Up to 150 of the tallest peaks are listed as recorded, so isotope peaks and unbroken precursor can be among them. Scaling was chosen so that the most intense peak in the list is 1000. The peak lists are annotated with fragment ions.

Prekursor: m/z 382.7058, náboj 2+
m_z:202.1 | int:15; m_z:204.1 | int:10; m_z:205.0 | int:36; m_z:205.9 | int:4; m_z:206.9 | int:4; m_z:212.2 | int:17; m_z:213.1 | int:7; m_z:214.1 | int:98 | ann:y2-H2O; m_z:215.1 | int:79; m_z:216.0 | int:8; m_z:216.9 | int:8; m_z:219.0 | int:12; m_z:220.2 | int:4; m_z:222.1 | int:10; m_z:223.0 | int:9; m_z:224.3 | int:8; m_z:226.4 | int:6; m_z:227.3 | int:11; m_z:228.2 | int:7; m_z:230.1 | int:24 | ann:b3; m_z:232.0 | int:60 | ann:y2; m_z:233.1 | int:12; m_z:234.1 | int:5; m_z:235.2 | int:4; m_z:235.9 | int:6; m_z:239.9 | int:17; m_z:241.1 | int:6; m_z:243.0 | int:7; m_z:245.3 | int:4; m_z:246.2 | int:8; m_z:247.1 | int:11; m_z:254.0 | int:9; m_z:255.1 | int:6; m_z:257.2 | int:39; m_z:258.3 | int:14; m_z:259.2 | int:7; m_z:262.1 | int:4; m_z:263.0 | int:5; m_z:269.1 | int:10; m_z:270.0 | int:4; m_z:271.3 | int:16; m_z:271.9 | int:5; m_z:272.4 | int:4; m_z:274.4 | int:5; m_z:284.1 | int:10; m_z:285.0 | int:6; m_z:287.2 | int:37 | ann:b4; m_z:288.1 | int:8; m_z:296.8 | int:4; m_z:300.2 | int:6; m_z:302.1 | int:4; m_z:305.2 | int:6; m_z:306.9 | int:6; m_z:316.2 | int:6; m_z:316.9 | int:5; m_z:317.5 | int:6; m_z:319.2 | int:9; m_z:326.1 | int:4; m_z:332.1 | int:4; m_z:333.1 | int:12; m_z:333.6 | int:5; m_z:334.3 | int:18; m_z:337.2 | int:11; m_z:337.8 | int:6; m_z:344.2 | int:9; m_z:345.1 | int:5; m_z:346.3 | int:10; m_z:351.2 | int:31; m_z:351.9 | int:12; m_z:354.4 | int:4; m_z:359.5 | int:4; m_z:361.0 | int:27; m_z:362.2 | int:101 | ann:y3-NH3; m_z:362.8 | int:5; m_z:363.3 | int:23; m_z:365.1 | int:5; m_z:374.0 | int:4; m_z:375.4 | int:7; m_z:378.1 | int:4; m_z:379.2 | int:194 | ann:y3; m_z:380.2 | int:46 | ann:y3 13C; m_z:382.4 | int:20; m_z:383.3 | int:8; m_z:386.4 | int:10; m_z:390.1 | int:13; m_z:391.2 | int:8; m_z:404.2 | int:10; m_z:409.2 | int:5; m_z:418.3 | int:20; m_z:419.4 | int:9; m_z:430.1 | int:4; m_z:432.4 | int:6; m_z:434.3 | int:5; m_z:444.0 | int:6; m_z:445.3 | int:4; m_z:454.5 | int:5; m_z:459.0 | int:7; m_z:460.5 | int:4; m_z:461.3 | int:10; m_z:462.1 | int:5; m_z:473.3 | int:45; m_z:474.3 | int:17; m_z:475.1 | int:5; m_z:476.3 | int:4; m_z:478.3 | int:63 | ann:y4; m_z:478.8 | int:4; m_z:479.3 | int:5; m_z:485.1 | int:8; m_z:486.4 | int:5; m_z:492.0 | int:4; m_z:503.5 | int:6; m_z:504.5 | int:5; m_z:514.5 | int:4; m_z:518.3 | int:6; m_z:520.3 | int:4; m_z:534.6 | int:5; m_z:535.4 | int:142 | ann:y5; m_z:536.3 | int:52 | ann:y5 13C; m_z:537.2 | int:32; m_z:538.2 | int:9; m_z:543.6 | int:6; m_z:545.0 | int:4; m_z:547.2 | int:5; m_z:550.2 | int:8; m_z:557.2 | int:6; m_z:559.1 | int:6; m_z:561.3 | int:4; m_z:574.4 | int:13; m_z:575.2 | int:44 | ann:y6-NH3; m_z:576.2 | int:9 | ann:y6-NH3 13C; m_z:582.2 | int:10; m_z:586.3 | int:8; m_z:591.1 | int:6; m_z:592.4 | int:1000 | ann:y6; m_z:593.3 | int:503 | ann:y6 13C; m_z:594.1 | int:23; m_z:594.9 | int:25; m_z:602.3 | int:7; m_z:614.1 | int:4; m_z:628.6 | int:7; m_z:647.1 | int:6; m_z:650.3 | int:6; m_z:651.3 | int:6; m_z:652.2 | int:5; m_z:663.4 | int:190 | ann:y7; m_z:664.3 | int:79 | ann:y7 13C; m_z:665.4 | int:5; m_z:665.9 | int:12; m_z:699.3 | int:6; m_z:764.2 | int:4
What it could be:
- TAGGVFGR (firm, 99%)
Formula: C33H53N11O10
Bonds covered: 6 of 7
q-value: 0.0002

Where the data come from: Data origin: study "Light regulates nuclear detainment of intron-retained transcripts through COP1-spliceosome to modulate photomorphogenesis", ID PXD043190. In terms of species, the sample is from Arabidopsis thaliana. Sample conditions: genotype: DCS6 overexpression (YFP tag); treatment: immunoprecipitation bait DCS6 (YFP tag). Peptides were produced with trypsin as the protease. For these measurements the instrument was Orbitrap Fusion and fragmentation was done by HCD. MS2 resolution: low (0.5 m/z tolerance).